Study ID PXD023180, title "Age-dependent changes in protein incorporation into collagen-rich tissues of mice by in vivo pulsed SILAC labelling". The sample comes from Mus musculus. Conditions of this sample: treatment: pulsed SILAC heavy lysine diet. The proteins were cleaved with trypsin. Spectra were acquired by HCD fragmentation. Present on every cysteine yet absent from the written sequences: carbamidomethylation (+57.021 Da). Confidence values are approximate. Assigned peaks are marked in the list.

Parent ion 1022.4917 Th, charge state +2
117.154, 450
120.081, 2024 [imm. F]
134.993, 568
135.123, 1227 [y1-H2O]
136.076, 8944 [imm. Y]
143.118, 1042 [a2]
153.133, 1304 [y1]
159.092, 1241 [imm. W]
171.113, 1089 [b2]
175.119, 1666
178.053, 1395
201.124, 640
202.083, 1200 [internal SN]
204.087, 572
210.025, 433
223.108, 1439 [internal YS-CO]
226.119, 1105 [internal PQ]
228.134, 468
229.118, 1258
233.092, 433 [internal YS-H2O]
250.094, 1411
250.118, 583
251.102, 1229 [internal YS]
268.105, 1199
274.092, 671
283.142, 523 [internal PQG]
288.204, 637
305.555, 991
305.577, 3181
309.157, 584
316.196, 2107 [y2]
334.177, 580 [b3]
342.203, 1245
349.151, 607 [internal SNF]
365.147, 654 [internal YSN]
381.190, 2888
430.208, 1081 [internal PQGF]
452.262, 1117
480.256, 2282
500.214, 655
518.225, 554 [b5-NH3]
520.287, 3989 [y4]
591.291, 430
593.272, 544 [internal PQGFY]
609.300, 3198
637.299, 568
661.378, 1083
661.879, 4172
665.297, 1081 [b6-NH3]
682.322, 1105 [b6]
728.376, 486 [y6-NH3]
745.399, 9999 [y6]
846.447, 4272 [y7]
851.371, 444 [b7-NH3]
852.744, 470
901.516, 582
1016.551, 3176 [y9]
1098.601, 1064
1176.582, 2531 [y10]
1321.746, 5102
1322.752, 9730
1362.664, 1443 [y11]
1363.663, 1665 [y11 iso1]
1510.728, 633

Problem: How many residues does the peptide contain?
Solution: 17 residues in total.

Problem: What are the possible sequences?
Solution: GLYSNFWCGITPQGFYK(+6.02) - 99%